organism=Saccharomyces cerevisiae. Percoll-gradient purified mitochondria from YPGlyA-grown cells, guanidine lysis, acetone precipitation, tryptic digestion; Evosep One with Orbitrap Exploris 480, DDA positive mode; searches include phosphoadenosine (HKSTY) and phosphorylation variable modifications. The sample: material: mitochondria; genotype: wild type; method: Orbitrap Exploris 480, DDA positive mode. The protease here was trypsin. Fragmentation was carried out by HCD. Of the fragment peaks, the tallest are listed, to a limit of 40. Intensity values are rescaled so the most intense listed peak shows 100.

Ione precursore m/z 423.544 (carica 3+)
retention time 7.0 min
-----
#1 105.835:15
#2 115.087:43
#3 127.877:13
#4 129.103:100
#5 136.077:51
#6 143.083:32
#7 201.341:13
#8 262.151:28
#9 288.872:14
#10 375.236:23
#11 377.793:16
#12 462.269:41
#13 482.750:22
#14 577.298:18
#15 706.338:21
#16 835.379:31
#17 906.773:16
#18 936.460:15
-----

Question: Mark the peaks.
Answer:
a2 115.087
imm Y 136.077
b2 143.083
y2 262.151
y3 375.236
y4 462.269
y5 577.298
y6 706.338
y7 835.379

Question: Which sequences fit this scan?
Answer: AAYKEEN[Deamidated]SISR
Estimated confidence: almost certain